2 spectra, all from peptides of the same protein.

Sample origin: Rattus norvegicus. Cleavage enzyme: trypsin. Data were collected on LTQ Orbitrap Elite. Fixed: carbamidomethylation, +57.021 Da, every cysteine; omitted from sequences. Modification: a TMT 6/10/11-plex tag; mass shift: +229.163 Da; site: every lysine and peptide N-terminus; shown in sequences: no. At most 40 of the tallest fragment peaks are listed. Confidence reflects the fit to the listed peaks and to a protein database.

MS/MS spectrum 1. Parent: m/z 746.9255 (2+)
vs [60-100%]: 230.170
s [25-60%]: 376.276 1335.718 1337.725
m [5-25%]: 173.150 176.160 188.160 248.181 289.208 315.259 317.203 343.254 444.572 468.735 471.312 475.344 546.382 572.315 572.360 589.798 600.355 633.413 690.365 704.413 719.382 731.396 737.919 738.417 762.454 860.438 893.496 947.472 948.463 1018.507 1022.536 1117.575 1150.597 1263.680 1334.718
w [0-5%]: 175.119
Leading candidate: LQEMESAVK, high, 99%
Peak identities: 230.170 is cleaved tag, 315.259 is a1, 343.254 is b1, 376.276 is y1, 471.312 is b2, 475.344 is y2, 546.382 is y3, 572.360 is a3, 600.355 is b3, 633.413 is y4, 731.396 is b4, 737.919 is p-H2O++, 738.417 is p-NH3++, 762.454 is y5, 860.438 is b5, 893.496 is y6, 947.472 is b6, 1018.507 is b7, 1022.536 is y7, 1117.575 is b8, 1150.597 is y8

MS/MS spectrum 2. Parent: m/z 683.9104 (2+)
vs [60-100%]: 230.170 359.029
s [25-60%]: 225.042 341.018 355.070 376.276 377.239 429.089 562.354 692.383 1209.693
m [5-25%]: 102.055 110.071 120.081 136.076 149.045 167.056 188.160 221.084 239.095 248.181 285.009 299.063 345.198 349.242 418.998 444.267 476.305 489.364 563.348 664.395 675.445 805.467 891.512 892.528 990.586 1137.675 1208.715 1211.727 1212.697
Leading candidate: FVSELWK, high, 99%
Peak identities: 102.055 is immonium E, 120.081 is immonium F, 230.170 is cleaved tag, 349.242 is a1, 376.276 is y1, 377.239 is b1, 476.305 is b2, 562.354 is y2, 563.348 is b3, 675.445 is y3, 692.383 is b4, 805.467 is b5, 891.512 is y5, 990.586 is y6

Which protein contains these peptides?
Myosin-9 (Myh9, Q62812).